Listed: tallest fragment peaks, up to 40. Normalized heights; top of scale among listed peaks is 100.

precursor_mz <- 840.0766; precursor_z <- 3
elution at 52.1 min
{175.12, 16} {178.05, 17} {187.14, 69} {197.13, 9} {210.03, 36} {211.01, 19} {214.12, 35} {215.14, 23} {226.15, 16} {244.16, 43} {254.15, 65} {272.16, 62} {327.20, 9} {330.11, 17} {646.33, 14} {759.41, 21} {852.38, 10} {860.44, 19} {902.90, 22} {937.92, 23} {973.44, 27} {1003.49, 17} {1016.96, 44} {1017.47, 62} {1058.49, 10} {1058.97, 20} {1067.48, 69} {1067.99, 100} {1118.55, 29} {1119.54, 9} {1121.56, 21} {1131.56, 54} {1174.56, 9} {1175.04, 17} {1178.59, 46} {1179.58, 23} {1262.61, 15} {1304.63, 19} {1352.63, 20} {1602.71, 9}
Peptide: GITITSAATTC(+57.02)HWTLEENC(+57.02)KPK 90%
Modifications: carbamidomethylation on C11 and carbamidomethylation on C19; Elemental formula: C107H172N30O36S2; Monoisotopic mass: 2517.1992 Da; Intensity explained: 50%; Bonds covered: 9 of 21; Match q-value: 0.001; Neutral mass: 2517.208 Da
Peaks accounted for:
{175.12, 16}[unknown] {178.05, 17}[unknown] {187.14, 69}[unknown] {197.13, 9}[unknown] {210.03, 36}[unknown] {211.01, 19}[unknown] {214.12, 35}[unknown] {215.14, 23}[unknown] {226.15, 16}[y(2)-18] {244.16, 43}[y(2)] {254.15, 65}[b(3)-18] {272.16, 62}[b(3)] {327.20, 9}[unknown] {330.11, 17}[unknown] {646.33, 14}[y(5)] {759.41, 21}[unknown] {852.38, 10}[unknown] {860.44, 19}[unknown] {902.90, 22}[unknown] {937.92, 23}[y(15)^2+] {973.44, 27}[unknown] {1003.49, 17}[unknown] {1016.96, 44}[y(17)^2+] {1017.47, 62}[y(17)^2+ isotope] {1058.49, 10}[y(18)-18^2+] {1058.97, 20}[y(18)-17^2+] {1067.48, 69}[y(18)^2+] {1067.99, 100}[y(18)^2+ isotope] {1118.55, 29}[y(9)] {1119.54, 9}[unknown] {1121.56, 21}[unknown] {1131.56, 54}[unknown] {1174.56, 9}[y(20)^2+] {1175.04, 17}[unknown] {1178.59, 46}[unknown] {1179.58, 23}[unknown] {1262.61, 15}[unknown] {1304.63, 19}[y(10)] {1352.63, 20}[unknown] {1602.71, 9}[unknown]

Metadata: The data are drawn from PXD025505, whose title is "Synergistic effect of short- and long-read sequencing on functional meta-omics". Conditions of this sample: organism: human gut metagenome; material: feces; clinical group: healthy; extract: protein fraction from sequential DNA/RNA/protein extraction, in-gel tryptic digest. Digest: trypsin. Instrument: Q Exactive HF.